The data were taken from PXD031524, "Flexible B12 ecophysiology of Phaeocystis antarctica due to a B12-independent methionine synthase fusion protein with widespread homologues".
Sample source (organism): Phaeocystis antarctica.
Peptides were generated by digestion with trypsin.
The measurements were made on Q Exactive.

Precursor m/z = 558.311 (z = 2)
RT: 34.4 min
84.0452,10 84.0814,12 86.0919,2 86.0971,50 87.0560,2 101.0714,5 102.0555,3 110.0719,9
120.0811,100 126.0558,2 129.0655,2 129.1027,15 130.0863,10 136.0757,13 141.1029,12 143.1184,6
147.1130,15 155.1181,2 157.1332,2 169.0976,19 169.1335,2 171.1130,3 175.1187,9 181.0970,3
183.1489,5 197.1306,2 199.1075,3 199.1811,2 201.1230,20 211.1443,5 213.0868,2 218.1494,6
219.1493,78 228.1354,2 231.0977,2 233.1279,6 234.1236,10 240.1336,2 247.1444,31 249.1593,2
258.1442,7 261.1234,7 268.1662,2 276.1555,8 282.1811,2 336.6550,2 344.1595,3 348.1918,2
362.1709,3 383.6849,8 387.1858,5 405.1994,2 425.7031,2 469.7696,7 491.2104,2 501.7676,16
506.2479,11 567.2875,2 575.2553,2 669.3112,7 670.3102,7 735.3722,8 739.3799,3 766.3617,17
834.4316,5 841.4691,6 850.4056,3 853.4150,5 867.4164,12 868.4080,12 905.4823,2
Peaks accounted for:
ion	m/z
y_1+ +K	147.1130
y_2+ +A	218.1494
y_6+	735.3722
y_7+ +V	834.4316
y_8+ +A	905.4823
y_9++ +P	501.7676
b_2+ +IP	211.1443
b_3+ +A	282.1811
y_1-H2O+	129.1027
y_1-NH3+	130.0863
y_2-NH3+	201.1230
y_9-CH4SO++	469.7696
a_2+	183.1489
internal PAV	268.1662
imm(E-H2O)	84.0452
imm(K-NH3)	84.0814
imm(L/I)	86.0971
imm(Q)	101.0714
imm(E)	102.0555
Hits:
* IPAVQEM[+15.9949]LAK, high
Modified residues: oxidation on M7
Calculated monoisotopic mass: 1114.6056 Da
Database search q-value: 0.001
Source protein: Heat shock protein 70 (PANT1444_LOCUS20574, A0A7S0NFU7)
Taxon: Phaeocystis antarctica
Measured neutral mass: 1114.607 Da
Looks chimeric with: FVTPYTEEK, charge 2, m/z 557.28; its peaks: b_2+ 247.1444, y_2+ 276.1555, b_3+ 348.1918, y_3+ 405.1994, y_4+ 506.2479, y_5+ 669.3112, y_6+ 766.3617